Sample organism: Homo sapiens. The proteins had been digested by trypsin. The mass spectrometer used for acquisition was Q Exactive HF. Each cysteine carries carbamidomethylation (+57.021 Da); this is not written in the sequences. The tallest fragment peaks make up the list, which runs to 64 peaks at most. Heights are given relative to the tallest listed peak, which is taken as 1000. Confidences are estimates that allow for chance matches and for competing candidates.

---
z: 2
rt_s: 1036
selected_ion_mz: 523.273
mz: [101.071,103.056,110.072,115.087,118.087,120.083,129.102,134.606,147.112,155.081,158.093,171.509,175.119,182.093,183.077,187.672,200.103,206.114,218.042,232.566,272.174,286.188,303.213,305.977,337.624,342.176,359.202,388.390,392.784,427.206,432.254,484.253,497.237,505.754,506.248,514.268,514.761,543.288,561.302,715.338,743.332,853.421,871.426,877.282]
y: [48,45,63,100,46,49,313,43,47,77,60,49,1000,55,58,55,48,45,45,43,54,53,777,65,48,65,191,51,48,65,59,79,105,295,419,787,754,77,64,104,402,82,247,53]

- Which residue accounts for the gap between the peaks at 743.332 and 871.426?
  The observed gap, 128.094, agrees with the residue mass of lysine (K), 128.095.

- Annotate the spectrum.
  y1 +R: 175.119
y2 +K: 303.213
y3 +E: 432.254
y4 +E: 561.302
y5^2 +R: 359.202
b2 +QA: 200.103
b6: 743.332
b7 +K: 871.426
y1-NH3: 158.093
y2-NH3: 286.188
y4-H2O: 543.288
b2-H2O: 182.093
b2-NH3: 183.077
b7-H2O: 853.421
b7-H2O^2: 427.206
a1: 101.071
a6: 715.338
precursor-H2O^2: 514.268
precursor-NH3^2: 514.761

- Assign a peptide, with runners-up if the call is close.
  QAEREEKR
Estimated confidence: very strong, 99%

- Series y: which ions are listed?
  y1, y2, y3, y4 and y5.